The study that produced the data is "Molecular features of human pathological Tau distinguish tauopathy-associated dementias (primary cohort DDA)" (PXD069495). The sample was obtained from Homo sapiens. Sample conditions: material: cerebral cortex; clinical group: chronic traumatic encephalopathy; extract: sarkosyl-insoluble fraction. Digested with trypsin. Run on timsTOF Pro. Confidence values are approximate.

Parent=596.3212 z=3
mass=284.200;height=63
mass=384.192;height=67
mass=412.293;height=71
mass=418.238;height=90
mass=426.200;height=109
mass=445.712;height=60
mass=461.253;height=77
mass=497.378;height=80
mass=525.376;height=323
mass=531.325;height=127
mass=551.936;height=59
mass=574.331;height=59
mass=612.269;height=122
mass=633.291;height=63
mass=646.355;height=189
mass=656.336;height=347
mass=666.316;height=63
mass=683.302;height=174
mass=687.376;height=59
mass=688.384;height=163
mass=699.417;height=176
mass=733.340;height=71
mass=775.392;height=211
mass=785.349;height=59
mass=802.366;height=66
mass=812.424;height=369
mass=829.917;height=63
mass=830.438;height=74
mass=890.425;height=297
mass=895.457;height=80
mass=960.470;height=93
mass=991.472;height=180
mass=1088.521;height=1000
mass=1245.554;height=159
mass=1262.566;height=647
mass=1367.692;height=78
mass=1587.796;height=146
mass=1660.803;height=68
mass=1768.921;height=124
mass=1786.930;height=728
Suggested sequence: KAIVIC(+71.04)PTDEDLKDR
How sure: near certain
Modifications: propionamide on C6 | Calculated mass: 1785.9295 Da | Precursor error: +6.9 ppm | Intensity explained: 64% | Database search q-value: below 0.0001 | Species: Homo sapiens | Order not fixed by the main ion series: I3-V4, K13-R15
Peaks accounted for: 1088.521 = y9+, 1786.930 = prec+, 1262.566 = y10+, 525.376 = b5+, 890.425 = y7+, 775.392 = y6+, 646.355 = y5+, 991.472 = y8+, 699.417 = b6+, 1245.554 = y10-NH3+, 1587.796 = y13+, 531.325 = y4+, 418.238 = y3+, 497.378 = a5+, 412.293 = b4+, 829.917 = y14++, 445.712 = y7++